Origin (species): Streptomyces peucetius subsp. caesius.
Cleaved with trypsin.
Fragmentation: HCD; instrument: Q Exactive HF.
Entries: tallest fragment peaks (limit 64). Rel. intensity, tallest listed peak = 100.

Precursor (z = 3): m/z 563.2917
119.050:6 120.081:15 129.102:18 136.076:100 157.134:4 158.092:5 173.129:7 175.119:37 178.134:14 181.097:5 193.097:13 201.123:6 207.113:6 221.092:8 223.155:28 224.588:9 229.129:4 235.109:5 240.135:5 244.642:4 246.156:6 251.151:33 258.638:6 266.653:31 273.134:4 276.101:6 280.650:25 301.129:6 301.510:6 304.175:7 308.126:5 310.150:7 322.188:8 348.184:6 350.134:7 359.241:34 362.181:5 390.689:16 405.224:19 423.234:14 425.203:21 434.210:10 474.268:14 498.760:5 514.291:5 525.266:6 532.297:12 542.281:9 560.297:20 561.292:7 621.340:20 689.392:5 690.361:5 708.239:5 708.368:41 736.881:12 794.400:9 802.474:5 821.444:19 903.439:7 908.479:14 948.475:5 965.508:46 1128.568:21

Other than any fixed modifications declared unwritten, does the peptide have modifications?
No, none to report.

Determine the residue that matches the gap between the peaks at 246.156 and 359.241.
Delta = 113.085; match: leucine or isoleucine (L/I) (residue mass 113.084).

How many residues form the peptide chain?
Its length is 15 residues.

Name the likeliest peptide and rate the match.
HLATHYGSLSFDIAR - 99%

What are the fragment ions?
175.119 is y1, 246.156 is y2, 359.241 is y3, 474.268 is y4, 621.340 is y5, 708.368 is y6, 821.444 is y7, 908.479 is y8, 965.508 is y9, 1128.568 is y10, 251.151 is b2, 322.188 is b3, 423.234 is b4, 560.297 is b5, 280.650 is b5^2, 362.181 is b6^2, 390.689 is b7^2, 434.210 is b8^2, 158.092 is y1-NH3, 229.129 is y2-NH3, 690.361 is y6-H2O, 948.475 is y9-NH3, 304.175 is b3-H2O, 405.224 is b4-H2O, 542.281 is b5-H2O, 425.203 is b8-H2O^2, 525.266 is b10-H2O^2, 223.155 is a2, 532.297 is a5, 173.129 is internal-SL-CO, 193.097 is internal-YG-CO, 201.123 is internal-SL, 207.113 is internal-SF-CO, 221.092 is internal-YG, 235.109 is internal-SF, 273.134 is internal-HY-CO, 301.129 is internal-HY, 308.126 is internal-YGS, 310.150 is internal-ATH, 350.134 is internal-SFD, 120.081 is imm(F), 136.076 is imm(Y)

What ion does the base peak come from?
The ion at m/z 136.076 is imm(Y), corresponding to the immonium ion of tyrosine.

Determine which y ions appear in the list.
y1, y2, y3, y4, y5, y6, y7, y8, y9 and y10.

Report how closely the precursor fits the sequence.
Theoretical m/z = 563.2899, thus error = +3.2 ppm.